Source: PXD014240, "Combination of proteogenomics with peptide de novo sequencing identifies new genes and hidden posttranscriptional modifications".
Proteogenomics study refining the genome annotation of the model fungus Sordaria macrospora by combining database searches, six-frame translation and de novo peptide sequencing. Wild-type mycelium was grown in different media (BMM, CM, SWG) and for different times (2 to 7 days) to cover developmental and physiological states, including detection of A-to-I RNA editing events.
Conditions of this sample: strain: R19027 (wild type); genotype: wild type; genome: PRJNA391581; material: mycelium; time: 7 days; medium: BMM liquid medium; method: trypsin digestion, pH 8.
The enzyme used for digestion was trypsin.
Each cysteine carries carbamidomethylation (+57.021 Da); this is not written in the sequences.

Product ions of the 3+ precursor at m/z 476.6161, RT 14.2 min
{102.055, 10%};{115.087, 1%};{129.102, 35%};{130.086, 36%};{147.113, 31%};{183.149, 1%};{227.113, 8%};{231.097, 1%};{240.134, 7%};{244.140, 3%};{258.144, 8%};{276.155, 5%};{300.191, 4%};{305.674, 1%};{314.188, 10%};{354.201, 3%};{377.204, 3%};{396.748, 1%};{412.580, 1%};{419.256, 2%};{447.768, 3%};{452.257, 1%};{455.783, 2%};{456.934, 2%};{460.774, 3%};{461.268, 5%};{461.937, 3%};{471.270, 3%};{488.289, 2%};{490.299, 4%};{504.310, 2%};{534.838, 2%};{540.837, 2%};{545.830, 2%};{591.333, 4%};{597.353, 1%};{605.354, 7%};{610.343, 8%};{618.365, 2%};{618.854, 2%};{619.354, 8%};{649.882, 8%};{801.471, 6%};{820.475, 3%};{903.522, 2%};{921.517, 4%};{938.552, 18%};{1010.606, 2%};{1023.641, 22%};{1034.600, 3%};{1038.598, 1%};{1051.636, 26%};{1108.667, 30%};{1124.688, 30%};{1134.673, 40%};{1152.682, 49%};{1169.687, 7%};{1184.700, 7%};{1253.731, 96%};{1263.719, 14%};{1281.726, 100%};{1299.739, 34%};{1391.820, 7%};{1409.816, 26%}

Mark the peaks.
y1	147.113
y2	276.155
y3	377.204
y5	591.333
y7	801.471
y10	1184.700
b2	244.140
b4	471.270
b5²⁺	314.188
b7²⁺	419.256
b8	938.552
b9	1051.636
b10	1152.682
b11	1281.726
y1-H2O	129.102
y1-NH3	130.086
y2-H2O	258.144
b2-NH3	227.113
b5-NH3	610.343
b5-NH3²⁺	305.674
b6-NH3²⁺	354.201
b7-NH3	820.475
b8-NH3	921.517
b8-H2O²⁺	460.774
b8-NH3²⁺	461.268
b9-NH3	1034.600
b10-H2O	1134.673
b11-H2O	1263.719
a9	1023.641
a10	1124.688
a11	1253.731
internal TE	231.097
immonium E	102.055

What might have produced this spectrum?
SRLNRPLTLTEK
ID confidence: 0.99

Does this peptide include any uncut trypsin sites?
Yes; the enzyme missed 1, after R2.

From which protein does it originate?
Aconitate hydratase, mitochondrial (SMACR_03518, A0A8S9A201), residues 61 to 72.

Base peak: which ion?
Ion b11 is the peak at m/z 1281.726: the first 11 residues (SRLNRPLTLTE), charge 1+.